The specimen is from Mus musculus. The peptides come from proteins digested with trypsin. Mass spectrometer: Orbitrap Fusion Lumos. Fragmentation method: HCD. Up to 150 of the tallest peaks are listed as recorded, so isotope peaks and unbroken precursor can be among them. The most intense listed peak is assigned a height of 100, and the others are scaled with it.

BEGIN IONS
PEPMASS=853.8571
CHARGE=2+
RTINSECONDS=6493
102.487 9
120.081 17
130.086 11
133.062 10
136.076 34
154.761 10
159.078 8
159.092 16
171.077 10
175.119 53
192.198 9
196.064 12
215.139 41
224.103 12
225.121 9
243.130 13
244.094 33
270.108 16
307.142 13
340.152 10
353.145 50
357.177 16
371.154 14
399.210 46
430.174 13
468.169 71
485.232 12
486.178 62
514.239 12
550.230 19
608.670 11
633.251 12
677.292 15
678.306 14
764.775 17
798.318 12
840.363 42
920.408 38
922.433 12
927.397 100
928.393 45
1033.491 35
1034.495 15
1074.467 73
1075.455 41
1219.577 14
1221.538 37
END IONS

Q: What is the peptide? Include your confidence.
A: (pyro)-QSATDFFSYYDSHR
Estimated probability: 99%

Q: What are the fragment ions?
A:
m/z 175.119: y1
m/z 399.210: y3
m/z 514.239: y4
m/z 677.292: y5
m/z 840.363: y6
m/z 927.397: y7
m/z 1074.467: y8
m/z 1221.538: y9
m/z 270.108: b3
m/z 371.154: b4
m/z 486.178: b5
m/z 633.251: b6
m/z 353.145: b4-H2O
m/z 468.169: b5-H2O
m/z 171.077: a2
m/z 159.078: internal-SA
m/z 120.081: imm. F
m/z 136.076: imm. Y
m/z 928.393: y7 M+1

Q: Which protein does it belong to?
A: MKIAA0225 protein (Nup205, Q6ZQG1), residues 1881 to 1894.